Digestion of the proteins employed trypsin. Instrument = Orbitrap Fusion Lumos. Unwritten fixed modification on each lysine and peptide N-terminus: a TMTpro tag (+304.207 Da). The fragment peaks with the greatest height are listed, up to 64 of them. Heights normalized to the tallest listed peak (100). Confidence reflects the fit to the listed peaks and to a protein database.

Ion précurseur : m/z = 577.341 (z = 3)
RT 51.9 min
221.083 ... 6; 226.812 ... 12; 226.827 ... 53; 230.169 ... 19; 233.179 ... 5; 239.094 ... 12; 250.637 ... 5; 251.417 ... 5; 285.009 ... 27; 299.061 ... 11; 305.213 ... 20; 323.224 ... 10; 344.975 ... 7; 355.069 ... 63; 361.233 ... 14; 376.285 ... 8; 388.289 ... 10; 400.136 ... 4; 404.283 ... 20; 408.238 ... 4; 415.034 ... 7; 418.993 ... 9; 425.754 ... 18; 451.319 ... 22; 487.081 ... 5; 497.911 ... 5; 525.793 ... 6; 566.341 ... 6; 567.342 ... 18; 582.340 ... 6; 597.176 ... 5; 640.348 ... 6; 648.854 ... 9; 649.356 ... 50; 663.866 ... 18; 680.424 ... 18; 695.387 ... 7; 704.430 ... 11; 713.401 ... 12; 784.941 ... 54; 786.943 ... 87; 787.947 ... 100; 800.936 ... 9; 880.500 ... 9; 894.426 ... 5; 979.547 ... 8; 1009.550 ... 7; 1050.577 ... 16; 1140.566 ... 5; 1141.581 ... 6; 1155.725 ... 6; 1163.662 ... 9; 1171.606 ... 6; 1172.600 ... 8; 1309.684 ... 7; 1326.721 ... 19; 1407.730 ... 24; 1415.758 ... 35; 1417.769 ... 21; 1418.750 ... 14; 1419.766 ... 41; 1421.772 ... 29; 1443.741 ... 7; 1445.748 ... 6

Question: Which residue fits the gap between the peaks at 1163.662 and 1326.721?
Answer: A gap of 163.059 fits tyrosine (Y), residue mass 163.063.

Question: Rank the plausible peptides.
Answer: VYLAEEGGRK
Chance of being right: 0.99
Other contenders: none in contention

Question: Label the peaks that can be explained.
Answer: {"intact tag": 305.213, "y4++": 361.233, "a1": 376.285, "b1": 404.283, "y5++": 425.754, "y1": 451.319, "y7++": 525.793, "b2": 567.342, "y8++": 582.340, "b9++": 640.348, "y9++": 663.866, "b3": 680.424, "y4-NH3": 704.430, "b5": 880.500, "y6": 979.547, "b6": 1009.550, "y7": 1050.577, "y8": 1163.662, "y9": 1326.721}

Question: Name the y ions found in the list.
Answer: y1, y4, y5, y6, y7, y8 and y9.